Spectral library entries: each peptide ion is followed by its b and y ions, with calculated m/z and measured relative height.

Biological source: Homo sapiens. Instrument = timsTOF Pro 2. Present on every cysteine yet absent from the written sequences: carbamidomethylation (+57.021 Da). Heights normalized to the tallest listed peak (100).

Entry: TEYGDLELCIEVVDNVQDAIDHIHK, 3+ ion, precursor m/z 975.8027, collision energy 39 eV
231.098:100 b2+
284.172:40 y2+
394.161:24 b3+
397.256:29 y3+
417.235:68 y7++
451.182:88 b4+
474.749:23 y8++
534.315:14 y4+
538.778:57 y9++
566.209:24 b5+
645.333:100 y11++
649.342:30 y5+
679.293:58 b6+
702.847:59 y12++
752.381:37 y13++
762.426:22 y6+
808.336:36 b7+
833.463:29 y7+
866.437:32 y15++
921.420:25 b8+
922.979:25 y16++
948.490:22 y8+
1002.994:67 y17++
1059.536:57 y18++
1076.548:42 y9+
1081.451:24 b9+
1124.057:74 y19++
1175.617:11 y10+
1180.599:51 y20++
1194.535:62 b10+
1238.113:11 y21++
1266.624:96 y22++
1321.618:24 b23++
1348.155:59 y23++
1404.687:47 y12+
1422.646:23 b12+
1503.755:25 y13+

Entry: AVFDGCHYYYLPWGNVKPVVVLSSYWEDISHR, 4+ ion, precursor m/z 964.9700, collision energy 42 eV
399.210:28 y3+
433.208:23 b4+
471.725:61 y7++
490.230:10 b5+
512.294:53 y4+
553.257:46 y8++
557.227:48 b9++
596.773:36 y9++
627.321:49 y5+
638.758:27 b10++
640.289:68 y10++
696.831:23 y11++
743.827:49 b12++
746.365:55 y12++
756.363:57 y6+
865.377:25 b14++
893.960:46 y15++
942.443:82 y7+
950.383:36 b8+
958.007:26 y16++
1084.507:21 b18++
1093.074:22 y19++
1105.506:54 y8+
1113.446:29 b9+
1134.041:11 b19++
1183.575:46 b20++
1186.113:30 y20++
1192.538:11 y9+
1233.109:100 b21++
1234.640:55 y21++
1276.509:31 b10+
1279.570:43 y10+
1291.182:24 y22++
1333.167:43 b23++
1376.683:24 b24++
1389.593:32 b11+
1392.654:10 y11+
1491.723:24 y12+

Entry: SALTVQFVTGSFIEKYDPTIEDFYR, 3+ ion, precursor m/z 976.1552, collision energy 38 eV
272.160:92 b3+
373.208:35 b4+
472.277:42 b5+
485.251:35 y3+
520.756:33 y8++
600.278:19 y4+
600.335:33 b6+
729.320:31 y5+
747.404:32 b7+
943.452:15 y7+
943.980:68 b17++
947.520:100 b9+
961.962:29 y15++
990.473:50 y16++
1004.541:33 b10+
1040.505:14 y8+
1040.997:76 y17++
1090.531:64 y18++
1091.573:40 b11+
1155.532:58 y9+
1164.065:36 y19++
1164.094:68 b21++
1221.607:44 b22++
1228.094:56 y20++
1277.629:50 y21++
1295.142:33 b23++
1318.595:62 y10+
1328.152:68 y22++
1384.695:29 y23++

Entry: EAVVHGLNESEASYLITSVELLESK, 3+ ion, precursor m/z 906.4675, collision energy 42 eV
234.145:75 y2+
300.155:13 b3+
363.187:41 y3+
410.719:100 b8++
476.271:56 y4+
518.757:61 b10++
536.283:56 b5+
583.278:100 b11++
589.356:33 y5+
618.796:64 b12++
662.312:28 b13++
706.388:53 b7+
718.398:28 y6+
800.386:88 b15++
817.467:40 y7+
820.431:52 b8+
904.499:60 y8+
907.452:13 b17++
949.474:48 b9+
949.486:51 y17++
1000.502:37 b19++
1005.546:36 y9+
1036.506:56 b10+
1118.630:93 y10+
1165.548:33 b11+
1231.714:13 y11+
1236.585:39 b12+
1323.618:47 b13+
1486.681:35 b14+
1599.765:15 b15+

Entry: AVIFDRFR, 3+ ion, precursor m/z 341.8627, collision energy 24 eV
239.648:100 y3++
322.187:22 y2+
370.696:52 y5++
427.238:77 y6++
476.772:68 y7++
478.288:35 y3+
593.315:67 y4+
740.384:14 y5+

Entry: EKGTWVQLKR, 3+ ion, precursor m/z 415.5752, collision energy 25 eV
303.214:30 y2+
315.166:16 b3+
322.216:52 y5++
351.184:17 b6++
415.256:32 y6++
416.214:19 b4+
416.298:40 y3+
494.290:42 y8++
544.357:100 y4+
558.338:7 y9++
602.293:17 b5+
643.425:61 y5+
829.504:6 y6+
930.552:19 y7+
942.504:16 b8+